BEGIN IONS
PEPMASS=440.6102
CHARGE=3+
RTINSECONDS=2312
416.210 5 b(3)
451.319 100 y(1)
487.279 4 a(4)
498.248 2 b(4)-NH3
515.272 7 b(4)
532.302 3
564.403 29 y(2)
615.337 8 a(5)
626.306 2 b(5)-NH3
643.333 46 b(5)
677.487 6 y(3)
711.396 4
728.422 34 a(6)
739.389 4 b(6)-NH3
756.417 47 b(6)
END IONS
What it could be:
1. C(cam)VRVQLIK(tmtpro)	0.99
Monoisotopic mass: 1318.8080 Da
Share of listed intensity explained: 98%
Backbone bonds with an ion: 5 of 7
Protein match: Small ribosomal subunit protein uS12 (RPS23, P62266)
Protein positions: 69-76
Precursor neutral mass: 1318.809 Da
Order not fixed by the main ion series: C1-R3

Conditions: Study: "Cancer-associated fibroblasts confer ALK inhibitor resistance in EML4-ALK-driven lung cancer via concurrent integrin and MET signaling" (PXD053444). Derived from Homo sapiens. Recorded for this sample: run type: fraction series; extract: whole proteome (no phospho-enrichment); tmt channels: vehicle (DMSO) or ALK inhibitor (AL1), monoculture or coculture with fibroblasts, 4 replicates each; fraction: 17. Protein digestion was performed with trypsin. These spectra were measured on Q Exactive.